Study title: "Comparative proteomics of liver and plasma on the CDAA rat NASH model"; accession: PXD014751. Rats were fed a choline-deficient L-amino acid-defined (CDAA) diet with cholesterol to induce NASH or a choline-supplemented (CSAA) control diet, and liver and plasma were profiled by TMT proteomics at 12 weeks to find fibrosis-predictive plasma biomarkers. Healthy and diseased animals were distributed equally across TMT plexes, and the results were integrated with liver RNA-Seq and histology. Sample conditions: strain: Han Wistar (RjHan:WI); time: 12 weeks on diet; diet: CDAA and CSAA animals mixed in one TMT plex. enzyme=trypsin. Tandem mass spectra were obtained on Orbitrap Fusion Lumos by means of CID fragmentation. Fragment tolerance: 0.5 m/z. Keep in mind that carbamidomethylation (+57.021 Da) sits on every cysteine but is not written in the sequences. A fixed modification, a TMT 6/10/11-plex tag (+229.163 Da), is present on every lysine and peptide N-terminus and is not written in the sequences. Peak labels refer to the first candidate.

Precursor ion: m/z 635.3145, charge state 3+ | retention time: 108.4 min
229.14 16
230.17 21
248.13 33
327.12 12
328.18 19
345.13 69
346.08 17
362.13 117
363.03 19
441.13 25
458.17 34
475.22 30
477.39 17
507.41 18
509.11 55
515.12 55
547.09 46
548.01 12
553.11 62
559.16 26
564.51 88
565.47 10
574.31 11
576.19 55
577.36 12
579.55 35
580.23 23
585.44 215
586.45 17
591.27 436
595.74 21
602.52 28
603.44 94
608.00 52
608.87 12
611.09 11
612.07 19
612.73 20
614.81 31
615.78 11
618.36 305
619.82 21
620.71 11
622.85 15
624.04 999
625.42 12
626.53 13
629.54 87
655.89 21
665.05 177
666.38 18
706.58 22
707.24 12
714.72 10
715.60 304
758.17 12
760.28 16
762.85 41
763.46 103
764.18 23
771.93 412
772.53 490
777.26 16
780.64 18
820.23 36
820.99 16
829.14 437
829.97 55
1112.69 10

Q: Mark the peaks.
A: 230.17 y2-18; 248.13 y2; 345.13 y3-17; 362.13 y3; 363.03 y3 isotope; 458.17 y4-17; 475.22 y4; 559.16 y5-17; 564.51 b8(2+); 576.19 y5; 577.36 y5 isotope; 608.00 b9(2+); 629.54 precursor-18(3+); 655.89 b10-18(2+); 665.05 b10(2+); 715.60 b11(2+); 763.46 b5; 771.93 b12(2+); 829.14 b13(2+)

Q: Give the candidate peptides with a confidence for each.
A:
1. SIVHPSYNSNTLNND (very high, 99%)

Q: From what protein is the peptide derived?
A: Serine protease 1 (PRSS1, P00760, Bos taurus), residues 93 to 107 (shared; other genes: 1).

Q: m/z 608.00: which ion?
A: You are looking at b9(2+) at m/z 608.00, which corresponds to the first 9 residues (SIVHPSYNS), charge 2+.